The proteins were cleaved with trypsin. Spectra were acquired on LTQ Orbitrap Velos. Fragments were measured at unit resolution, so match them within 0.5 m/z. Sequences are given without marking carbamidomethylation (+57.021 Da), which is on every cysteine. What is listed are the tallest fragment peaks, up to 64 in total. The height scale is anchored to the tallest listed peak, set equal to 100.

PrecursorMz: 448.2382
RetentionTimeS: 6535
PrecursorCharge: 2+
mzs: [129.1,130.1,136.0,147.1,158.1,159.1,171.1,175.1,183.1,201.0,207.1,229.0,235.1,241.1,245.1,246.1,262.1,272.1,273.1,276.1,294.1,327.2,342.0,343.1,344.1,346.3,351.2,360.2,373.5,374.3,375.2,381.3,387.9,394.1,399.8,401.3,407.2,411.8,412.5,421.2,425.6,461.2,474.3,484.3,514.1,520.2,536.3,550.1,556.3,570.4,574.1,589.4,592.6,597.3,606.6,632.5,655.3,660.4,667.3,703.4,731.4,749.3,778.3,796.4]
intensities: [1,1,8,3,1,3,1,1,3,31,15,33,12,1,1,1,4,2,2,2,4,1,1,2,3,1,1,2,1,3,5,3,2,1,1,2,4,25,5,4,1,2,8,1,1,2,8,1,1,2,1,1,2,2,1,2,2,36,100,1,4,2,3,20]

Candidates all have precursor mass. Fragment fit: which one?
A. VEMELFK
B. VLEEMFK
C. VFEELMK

Choice A, VEMELFK. A count of matched b and y ions gives 9 for A, 6 for B and 4 for C.

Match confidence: 99%
Matched peaks: y(5) = 667.3, b(2) = 229.0, a(2) = 201.0, y(6) = 796.4, y(4) = 536.3, y(2) = 294.1, y(3) = 407.2, b(6)-H2O = 731.4, y(6)-H2O = 778.3, y(1) = 147.1, y(2)-H2O = 276.1